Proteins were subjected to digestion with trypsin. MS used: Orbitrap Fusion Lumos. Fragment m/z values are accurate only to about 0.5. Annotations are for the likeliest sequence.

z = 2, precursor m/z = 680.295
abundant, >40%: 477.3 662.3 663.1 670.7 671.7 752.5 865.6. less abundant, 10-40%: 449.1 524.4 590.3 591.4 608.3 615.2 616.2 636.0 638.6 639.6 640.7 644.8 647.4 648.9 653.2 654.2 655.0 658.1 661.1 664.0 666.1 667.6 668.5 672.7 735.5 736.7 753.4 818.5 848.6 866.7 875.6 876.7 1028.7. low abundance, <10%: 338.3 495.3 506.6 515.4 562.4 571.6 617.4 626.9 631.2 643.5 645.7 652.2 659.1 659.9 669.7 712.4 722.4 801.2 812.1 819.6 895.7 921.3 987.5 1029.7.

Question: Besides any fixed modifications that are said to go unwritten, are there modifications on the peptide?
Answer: No, nothing to report.

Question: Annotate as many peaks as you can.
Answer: 338.3 y2, 524.4 y4, 638.6 y5, 752.5 y6, 865.6 y7, 1028.7 y8, 495.3 b4, 608.3 b5, 722.4 b6, 477.3 b4-H2O, 590.3 b5-H2O, 818.5 b7-H2O, 671.7 precursor-H2O(2+), 591.4 b5-H2O 13C, 639.6 y5 13C, 753.4 y6 13C, 866.7 y7 13C, 1029.7 y8 13C

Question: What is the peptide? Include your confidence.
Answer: ESDYLNNGEYR, probability 0.99

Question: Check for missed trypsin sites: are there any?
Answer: No, none.

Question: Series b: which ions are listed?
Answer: b4, b5 and b6.

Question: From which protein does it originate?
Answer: dolichyl-diphosphooligosaccharide--protein glycotransferase (STT3B, D8S7P7), residues 657 to 667.